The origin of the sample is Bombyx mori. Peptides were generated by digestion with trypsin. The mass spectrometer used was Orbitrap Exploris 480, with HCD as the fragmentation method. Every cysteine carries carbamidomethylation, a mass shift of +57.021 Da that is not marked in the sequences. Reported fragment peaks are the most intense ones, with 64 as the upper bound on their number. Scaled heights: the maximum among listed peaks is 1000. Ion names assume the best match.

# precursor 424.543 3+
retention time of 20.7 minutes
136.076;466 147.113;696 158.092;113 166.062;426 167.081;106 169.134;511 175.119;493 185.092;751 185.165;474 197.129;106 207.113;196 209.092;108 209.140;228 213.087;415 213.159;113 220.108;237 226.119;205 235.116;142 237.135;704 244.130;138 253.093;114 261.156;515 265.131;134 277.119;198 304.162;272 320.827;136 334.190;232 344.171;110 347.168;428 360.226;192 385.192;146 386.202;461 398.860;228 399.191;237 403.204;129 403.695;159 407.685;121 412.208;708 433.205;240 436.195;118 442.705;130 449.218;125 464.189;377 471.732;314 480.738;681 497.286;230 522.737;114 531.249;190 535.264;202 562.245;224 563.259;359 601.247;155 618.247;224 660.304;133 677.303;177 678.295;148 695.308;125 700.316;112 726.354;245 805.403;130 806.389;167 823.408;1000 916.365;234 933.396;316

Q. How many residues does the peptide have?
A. Residues: 11.

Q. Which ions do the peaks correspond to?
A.
mz,ion
147.113,y1 +K
261.156,y2 +N
360.226,y3 +V
497.286,y4 +H
726.354,y6 +ND
823.408,y7 +P
412.208,y7++
480.738,y8++ +H
320.827,y8+++
386.202,y10+++ +PV
213.087,b2 +DP
449.218,b4 +VH
563.259,b10++
244.130,y2-NH3
805.403,y7-H2O
806.389,y7-NH3
403.204,y7-H2O++
403.695,y7-NH3++
471.732,y8-H2O++
185.092,a2
169.134,int(PV-CO)
197.129,int(PV)
209.140,int(VH-CO)
237.135,int(VH)
253.093,int(DH)
334.190,int(PVH)
464.189,int(HPND)
677.303,int(PNDHVN)

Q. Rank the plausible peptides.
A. DPVHPNDHVNK
Match confidence: high